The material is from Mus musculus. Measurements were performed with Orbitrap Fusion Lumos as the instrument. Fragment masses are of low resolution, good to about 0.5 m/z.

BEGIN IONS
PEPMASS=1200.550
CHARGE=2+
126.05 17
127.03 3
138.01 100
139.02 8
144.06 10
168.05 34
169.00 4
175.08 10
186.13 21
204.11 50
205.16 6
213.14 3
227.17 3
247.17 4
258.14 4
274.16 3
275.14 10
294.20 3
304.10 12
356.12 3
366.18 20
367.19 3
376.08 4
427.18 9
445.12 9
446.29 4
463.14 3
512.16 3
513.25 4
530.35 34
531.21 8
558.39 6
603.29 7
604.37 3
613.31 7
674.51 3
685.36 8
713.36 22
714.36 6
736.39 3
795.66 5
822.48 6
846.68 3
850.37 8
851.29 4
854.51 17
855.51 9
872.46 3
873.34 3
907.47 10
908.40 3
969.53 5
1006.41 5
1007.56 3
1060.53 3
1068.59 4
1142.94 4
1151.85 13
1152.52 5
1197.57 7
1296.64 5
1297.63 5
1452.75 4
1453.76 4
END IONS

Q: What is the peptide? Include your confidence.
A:
1. (pyro)-QYTSIHHGVVEVDAAVT(ph)PEER: 0.99

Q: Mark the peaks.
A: y1 175.08, a2 247.17, b2-NH3 258.14, b2 275.14, y2 304.10, b3 376.08, b4-H2O 445.12, b4 463.14, y4-NH3 513.25, y4 530.35, y4 M+1 531.21, b5-H2O 558.39, y5-H3PO4 613.31, a6 685.36, b6 713.36, b6 M+1 714.36, a7 822.48, b7 850.37, b7 M+1 851.29, y8-H3PO4 854.51, y8-H3PO4 M+1 855.51, b8 907.47, b8 M+1 908.40, y9-H3PO4 969.53, b9 1006.41, b9 M+1 1007.56, y10-H3PO4 1068.59, p-H3PO4 2+ 1151.85, y11-H3PO4 1197.57, y12-H3PO4 1296.64, y14-H3PO4 1452.75, y14-H3PO4 M+1 1453.76

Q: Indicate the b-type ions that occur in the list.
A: b2, b3, b4, b6, b7, b8 and b9.

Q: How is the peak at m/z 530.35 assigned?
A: The ion y4 gives the peak at m/z 530.35; it corresponds to the last 4 residues (PEER), charge 1+.